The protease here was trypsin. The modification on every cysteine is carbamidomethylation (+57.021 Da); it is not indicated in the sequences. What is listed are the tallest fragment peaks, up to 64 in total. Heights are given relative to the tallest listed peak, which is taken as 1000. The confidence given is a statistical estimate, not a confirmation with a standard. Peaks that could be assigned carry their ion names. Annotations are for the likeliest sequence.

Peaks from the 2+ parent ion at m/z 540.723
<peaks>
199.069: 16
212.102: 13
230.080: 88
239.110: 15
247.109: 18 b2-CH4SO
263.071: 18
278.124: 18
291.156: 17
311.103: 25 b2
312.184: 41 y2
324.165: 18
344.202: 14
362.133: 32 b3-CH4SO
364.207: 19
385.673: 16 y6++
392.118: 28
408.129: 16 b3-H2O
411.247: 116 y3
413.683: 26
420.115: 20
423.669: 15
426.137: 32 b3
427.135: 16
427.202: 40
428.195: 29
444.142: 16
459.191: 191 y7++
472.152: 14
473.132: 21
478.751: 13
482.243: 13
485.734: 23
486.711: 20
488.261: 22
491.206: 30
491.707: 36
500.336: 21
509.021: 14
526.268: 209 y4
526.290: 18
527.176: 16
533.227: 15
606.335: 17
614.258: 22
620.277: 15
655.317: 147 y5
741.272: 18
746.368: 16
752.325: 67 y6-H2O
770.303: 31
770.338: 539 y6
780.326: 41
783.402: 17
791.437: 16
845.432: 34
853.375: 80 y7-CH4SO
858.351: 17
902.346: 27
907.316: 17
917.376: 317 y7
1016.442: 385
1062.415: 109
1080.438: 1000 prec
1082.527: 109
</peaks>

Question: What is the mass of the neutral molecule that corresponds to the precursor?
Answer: By the relation M = (m/z − 1.00728) × 2, M is 1079.431 Da.

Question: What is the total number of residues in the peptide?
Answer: 8 residues in total.

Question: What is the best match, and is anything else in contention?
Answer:
  YM[+15.9949]DEDVHR, 99%

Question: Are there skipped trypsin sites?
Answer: Zero missed sites.

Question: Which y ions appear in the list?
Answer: y2, y3, y4, y5, y6 and y7.

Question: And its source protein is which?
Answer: Amidophosphoribosyltransferase (ADE4, P04046), residues 117 to 124.